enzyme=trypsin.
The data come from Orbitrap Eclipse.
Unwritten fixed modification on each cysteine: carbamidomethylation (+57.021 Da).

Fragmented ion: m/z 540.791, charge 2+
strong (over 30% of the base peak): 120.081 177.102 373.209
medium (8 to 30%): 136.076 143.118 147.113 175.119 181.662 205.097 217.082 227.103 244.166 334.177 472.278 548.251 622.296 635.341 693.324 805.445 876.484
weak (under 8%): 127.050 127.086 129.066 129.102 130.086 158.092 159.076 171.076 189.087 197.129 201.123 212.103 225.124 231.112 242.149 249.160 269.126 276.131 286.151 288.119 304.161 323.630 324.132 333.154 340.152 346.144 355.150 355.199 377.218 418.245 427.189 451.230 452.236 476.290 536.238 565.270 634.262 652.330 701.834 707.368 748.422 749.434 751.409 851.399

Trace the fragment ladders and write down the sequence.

The precursor m/z of 540.791 at charge 2+ translates to a neutral mass of 1079.567 Da.

The y ions, taken from the C-terminus, build up from water plus a proton (19.018):
y1 147.113: +128.095 = K
y3 373.209: +226.096 = maybe E + P; order not shown
y4 472.278: +99.069 = V
y5 635.341: +163.063 = Y
y6 748.422: +113.081 = L/I
y7 805.445: +57.023 = G
y8 876.484: +71.039 = A
Intact peptide (MH+) less the final y ion: 204.09 = maybe F + G; order not shown

b series, N-terminal end first, starting from the mass of a proton (1.007):
b2 205.097: +204.090 = maybe F + G; order not shown
b3 276.131: +71.034 = A
b4 333.154: +57.023 = G

Combined: (204.090 Da)AGLYV(226.096 Da)K. These steps give only the mass of each gap. L stands for leucine or isoleucine, which have the same mass.

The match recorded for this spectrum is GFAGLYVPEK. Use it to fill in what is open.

204.090 Da is GF, whose residues add up to 204.090.
226.096 Da is PE, whose residues add up to 226.095.
The peptide's calculated mass is 1079.565 Da.

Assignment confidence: 0.99
Marked peaks:
373.209 y3
177.102 a2
120.081 immonium F
876.484 y8
805.445 y7
635.341 y5
205.097 b2
472.278 y4
136.076 immonium Y
334.177 GLY internal
227.103 PE internal
147.113 y1
197.129 VP internal
129.102 y1-H2O
129.066 AG internal
242.149 AGL internal
276.131 b3
355.199 y3-H2O
748.422 y6
333.154 b4
130.086 y1-NH3